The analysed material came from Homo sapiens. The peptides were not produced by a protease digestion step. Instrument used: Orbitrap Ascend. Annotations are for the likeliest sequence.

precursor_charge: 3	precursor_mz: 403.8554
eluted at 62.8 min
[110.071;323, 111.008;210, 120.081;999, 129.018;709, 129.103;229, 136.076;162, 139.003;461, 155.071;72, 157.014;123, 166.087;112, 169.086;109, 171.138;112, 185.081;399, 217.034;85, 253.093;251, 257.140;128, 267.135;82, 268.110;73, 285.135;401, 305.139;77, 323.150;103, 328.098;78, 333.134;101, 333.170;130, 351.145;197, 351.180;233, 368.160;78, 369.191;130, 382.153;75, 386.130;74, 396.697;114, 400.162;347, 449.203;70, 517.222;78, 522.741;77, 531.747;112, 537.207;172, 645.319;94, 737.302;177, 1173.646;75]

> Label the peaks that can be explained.
imm. F 120.081, b(2) 285.135, b(3) 400.162, imm. H 110.071, a(2) 257.140, y(6)-18^2+ 396.697, y(8)^2+ 531.747, y(1) 166.087, y(5)-18 645.319, y(2) 267.135, y(4)-18 517.222, b(8)^2+ 522.741, b(3)-18 382.153

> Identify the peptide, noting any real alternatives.
FHDFKMHTF (confidence 0.99)

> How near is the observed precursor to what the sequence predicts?
Since the calculated m/z is 403.8552, the error works out to +0.6 ppm.

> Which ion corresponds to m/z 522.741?
At m/z 522.741 the ion is b(8)^2+, which denotes the first 8 residues (FHDFKMHT), charge 2+.

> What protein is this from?
Guanine nucleotide exchange factor VAV3 (VAV3, Q9UKW4), residues 513 to 521.

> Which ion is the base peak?
At m/z 120.081 the ion is imm. F, which denotes the immonium ion of phenylalanine.